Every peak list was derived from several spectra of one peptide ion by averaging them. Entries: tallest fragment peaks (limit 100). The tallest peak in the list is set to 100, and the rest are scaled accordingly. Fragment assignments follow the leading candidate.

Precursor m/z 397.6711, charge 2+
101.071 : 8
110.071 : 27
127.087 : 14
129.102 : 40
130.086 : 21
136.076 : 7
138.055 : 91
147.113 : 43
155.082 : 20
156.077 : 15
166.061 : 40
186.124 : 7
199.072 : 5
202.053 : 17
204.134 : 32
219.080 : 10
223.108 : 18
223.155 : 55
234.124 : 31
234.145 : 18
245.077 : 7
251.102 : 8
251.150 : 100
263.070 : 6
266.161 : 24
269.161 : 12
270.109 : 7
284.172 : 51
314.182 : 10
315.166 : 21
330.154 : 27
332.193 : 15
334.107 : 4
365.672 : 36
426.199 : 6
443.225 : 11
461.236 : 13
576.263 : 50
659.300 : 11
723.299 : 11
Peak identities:
Q immonium: 101.07
y(1)-H2O: 129.10
y(1)-NH3: 130.09
y(1): 147.11
b(2)-CH4SO: 155.08
y(2)-H2O: 186.12
y(2): 204.13
b(2): 219.08
b(3)-CH4SO: 270.11
y(3)-H2O: 314.18
y(3)-NH3: 315.17
y(3): 332.19
b(3): 334.11
parent-CH4SO²⁺: 365.67
y(4)-H2O: 443.23
y(4): 461.24
y(5): 576.26
y(6)-CH4SO: 659.30
y(6): 723.30
Proposed peptide: AM(ox)DEQGK (secure)
PTMs: oxidation on M2
Calculated mass: 793.3276 Da
Matched intensity: 39%

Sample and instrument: Sample species: Escherichia coli. Fragmentation | HCD.